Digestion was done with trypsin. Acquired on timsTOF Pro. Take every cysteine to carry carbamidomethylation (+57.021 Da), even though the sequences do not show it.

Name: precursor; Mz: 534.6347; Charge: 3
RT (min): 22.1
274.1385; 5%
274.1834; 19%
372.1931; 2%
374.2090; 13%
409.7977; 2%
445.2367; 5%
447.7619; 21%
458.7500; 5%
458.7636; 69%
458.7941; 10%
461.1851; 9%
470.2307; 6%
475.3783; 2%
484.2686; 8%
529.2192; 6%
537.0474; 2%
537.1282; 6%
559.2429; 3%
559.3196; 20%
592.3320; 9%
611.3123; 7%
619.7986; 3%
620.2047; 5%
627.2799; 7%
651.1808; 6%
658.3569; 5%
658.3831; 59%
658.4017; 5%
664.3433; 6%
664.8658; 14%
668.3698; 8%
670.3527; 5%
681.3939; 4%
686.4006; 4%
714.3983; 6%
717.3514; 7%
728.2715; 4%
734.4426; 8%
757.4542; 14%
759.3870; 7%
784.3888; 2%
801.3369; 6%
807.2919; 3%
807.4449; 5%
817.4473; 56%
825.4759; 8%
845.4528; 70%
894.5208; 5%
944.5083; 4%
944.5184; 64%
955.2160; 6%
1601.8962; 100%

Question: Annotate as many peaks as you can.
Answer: y2 (274.18); y3-NH3 (372.19); y8++ (447.76); y5 (559.32); y6 (658.38); b11++ (664.87); b12++ (714.40); y7 (757.45); internal PYYHVV (759.39); a6 (817.45); b6 (845.45); y8 (894.52); b7 (944.51); precursor (1601.90)

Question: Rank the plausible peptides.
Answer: KRPYYHVVVADVR (confidence 99%)

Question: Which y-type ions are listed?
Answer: y2, y5, y6, y7 and y8.